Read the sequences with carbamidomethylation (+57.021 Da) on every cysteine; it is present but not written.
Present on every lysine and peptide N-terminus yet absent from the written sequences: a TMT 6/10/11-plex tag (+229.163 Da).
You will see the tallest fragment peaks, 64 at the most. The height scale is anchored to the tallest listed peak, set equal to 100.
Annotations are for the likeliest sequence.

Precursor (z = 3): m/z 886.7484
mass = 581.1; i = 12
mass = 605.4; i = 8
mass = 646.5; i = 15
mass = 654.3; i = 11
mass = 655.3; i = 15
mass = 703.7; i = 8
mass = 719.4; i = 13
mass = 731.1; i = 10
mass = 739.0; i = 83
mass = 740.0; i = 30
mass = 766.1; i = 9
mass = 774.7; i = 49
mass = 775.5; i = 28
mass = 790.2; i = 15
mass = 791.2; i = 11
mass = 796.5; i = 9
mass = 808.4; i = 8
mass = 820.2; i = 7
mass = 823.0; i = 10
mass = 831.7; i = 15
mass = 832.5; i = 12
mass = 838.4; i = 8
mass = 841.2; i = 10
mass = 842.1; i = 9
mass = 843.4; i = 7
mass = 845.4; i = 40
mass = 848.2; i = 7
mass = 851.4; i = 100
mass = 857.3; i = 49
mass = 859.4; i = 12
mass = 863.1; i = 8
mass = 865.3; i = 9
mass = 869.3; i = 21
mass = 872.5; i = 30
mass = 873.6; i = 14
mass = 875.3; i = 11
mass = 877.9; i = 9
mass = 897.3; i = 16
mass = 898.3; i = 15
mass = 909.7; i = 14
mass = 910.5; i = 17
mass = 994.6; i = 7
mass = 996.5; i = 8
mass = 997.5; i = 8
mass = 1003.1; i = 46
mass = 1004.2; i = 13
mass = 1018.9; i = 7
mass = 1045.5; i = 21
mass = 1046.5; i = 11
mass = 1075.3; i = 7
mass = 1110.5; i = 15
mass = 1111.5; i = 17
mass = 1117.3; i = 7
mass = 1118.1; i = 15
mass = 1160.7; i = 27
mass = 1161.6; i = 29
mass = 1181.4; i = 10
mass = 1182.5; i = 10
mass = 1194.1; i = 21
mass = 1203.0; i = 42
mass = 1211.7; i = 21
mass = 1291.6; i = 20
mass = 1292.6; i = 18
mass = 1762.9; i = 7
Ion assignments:
y6	654.3
y8	897.3
y9	996.5
y10	1110.5
y11	1181.4
b3	605.4
b4	719.4
b6	1045.5
b7	1160.7
b8	1291.6
b10(2+)	739.0
b11(2+)	774.7
b12(2+)	831.7
b15(2+)	1003.1
b17(2+)	1117.3
b19(2+)	1211.7
b11-18(2+)	766.1
b12-18(2+)	823.0
b13-18(2+)	872.5
b6+i	1046.5
b8+i	1292.6
Plausible peptides:
1. VYINYYDMN[Deamidated]AANVGWNN[Deamidated]STFA (very low)
2. VYINYYDMN[Deamidated]AANVGWN[Deamidated]NSTFA (very low)
3. VYINYYDMNAAN[Deamidated]VGWNN[Deamidated]STFA (very low)
4. VYINYYDMNAAN[Deamidated]VGWN[Deamidated]NSTFA (very low)
These differ only in where the modification sits.

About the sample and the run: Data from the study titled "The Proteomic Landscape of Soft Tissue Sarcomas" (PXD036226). The biological source of the sample is Homo sapiens. The sample: material: formalin-fixed paraffin-embedded tumour tissue; clinical group: soft tissue sarcoma; mixed: 10 sarcoma patient samples plus pooled reference; fraction: high-pH fraction 05. The proteins had been digested by trypsin. The mass spectrometer used was Orbitrap Fusion Lumos, with CID as the fragmentation method. MS2 resolution: low (0.5 m/z tolerance).